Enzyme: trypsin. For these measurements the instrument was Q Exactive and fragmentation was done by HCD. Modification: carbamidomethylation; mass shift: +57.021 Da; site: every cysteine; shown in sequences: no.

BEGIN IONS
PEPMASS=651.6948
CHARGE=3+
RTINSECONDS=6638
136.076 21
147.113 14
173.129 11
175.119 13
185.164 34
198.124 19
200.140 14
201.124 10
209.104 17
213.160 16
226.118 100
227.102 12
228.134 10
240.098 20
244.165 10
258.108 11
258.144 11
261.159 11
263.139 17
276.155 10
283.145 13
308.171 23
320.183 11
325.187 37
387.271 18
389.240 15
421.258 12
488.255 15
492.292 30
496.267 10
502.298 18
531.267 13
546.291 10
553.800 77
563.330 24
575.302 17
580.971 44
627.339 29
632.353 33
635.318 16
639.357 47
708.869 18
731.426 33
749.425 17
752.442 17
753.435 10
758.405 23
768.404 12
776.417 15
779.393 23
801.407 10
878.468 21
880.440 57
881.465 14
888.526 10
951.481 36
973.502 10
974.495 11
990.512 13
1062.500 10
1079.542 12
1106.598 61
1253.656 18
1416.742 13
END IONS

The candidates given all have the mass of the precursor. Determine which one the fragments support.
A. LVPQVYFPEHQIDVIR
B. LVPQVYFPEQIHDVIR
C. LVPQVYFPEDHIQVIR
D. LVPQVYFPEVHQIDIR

Choice B, LVPQVYFPEQIHDVIR. Series b and y, matched ions: 11 for A, 14 for B, 10 for C and 9 for D.

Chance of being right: 0.90
Peak identities:
y1: 175.12
y3: 387.27
y4: 502.30
y5: 639.36
y5^2: 320.18
y6: 752.44
y9: 1106.60
y9^2: 553.80
y10: 1253.66
y10^2: 627.34
y11: 1416.74
y11^2: 708.87
y12^2: 758.41
y14^3: 580.97
b2: 213.16
y8-H2O^2: 496.27
b15-NH3^2: 881.47
a2: 185.16
internal-VPQ: 325.19
internal-PQVY: 488.26
internal-PQVYF: 635.32
Imm-Y: 136.08